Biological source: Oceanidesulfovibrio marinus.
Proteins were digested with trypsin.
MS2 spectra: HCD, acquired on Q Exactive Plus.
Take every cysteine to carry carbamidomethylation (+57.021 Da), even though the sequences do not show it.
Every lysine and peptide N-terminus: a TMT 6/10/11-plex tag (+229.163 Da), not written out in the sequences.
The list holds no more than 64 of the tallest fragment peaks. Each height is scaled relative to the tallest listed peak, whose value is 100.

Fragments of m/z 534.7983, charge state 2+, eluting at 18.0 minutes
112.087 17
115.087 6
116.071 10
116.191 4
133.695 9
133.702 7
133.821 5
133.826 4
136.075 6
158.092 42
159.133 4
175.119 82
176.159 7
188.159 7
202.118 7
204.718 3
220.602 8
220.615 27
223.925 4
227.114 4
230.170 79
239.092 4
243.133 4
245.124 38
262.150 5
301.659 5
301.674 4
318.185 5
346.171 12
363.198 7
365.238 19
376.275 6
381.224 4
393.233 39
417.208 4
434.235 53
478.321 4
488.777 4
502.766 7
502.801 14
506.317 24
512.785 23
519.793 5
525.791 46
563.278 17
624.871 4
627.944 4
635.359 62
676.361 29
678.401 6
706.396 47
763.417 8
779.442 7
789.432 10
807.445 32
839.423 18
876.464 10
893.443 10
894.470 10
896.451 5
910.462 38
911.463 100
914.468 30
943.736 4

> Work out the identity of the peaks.
175.12 = y1, 262.15 = y2, 363.20 = y3, 434.24 = y4, 563.28 = y5, 676.36 = y6, 393.23 = b1, 506.32 = b2, 635.36 = b3, 706.40 = b4, 807.45 = b5, 894.47 = b6, 158.09 = y1-17, 245.12 = y2-17, 346.17 = y3-17, 417.21 = y4-17, 789.43 = b5-18, 876.46 = b6-18, 365.24 = a1, 478.32 = a2, 678.40 = a4, 525.79 = p-18^2, 243.13 = int LE, 112.09 = imm R-17, 136.08 = imm Y, 230.17 = whole tag

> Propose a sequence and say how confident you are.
{"YLEATSR": "99%"}

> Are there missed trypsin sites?
No site was missed.

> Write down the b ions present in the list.
b1, b2, b3, b4, b5 and b6.

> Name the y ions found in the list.
y1, y2, y3, y4, y5 and y6.

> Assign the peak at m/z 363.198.
m/z: 363.198 | Ion: y3 | Description: the last 3 residues (TSR), charge 1+